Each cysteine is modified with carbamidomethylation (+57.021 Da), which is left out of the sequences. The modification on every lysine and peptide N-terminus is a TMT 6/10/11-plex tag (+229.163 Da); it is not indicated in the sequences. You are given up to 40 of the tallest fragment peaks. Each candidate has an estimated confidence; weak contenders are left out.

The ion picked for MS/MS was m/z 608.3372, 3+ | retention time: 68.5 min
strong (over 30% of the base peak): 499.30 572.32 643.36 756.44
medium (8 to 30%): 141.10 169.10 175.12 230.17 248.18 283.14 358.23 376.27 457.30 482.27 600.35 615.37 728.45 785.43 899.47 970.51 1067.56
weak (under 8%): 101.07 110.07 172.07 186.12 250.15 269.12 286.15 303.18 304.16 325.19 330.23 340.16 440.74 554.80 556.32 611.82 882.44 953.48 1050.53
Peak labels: 175.12 y1+ | 303.18 y2+ | 499.30 y4+ | 250.15 y4++ | 600.35 y5+ | 785.43 y7+ | 899.47 y8+ | 970.51 y9+ | 1067.56 y10+ | 358.23 b1+ | 457.30 b2+ | 572.32 b3+ | 643.36 b4+ | 756.44 b5+ | 286.15 y2-NH3+ | 482.27 y4-NH3+ | 882.44 y8-NH3+ | 953.48 y9-NH3+ | 1050.53 y10-NH3+ | 330.23 a1+ | 615.37 a4+ | 728.45 a5+ | 141.10 PA-CO internal | 169.10 PA internal | 172.07 NG internal | 283.14 PAN internal | 325.19 PVQ internal | 340.16 PANG internal | 101.07 imm Q | 230.17 intact tag
Ranked matches:
  QVDAIPANGQTPVQR (99%)
Elemental formula: C75[13C]4H132N23[15N]O25
Monoisotopic mass: 1821.9900 Da
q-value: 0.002
Residues whose order the peaks leave open: G9-Q10, P12-V13

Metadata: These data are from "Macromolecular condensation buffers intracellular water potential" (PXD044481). The sample is from Mus musculus. The proteins had been digested by trypsin. Measured on Q Exactive (HCD).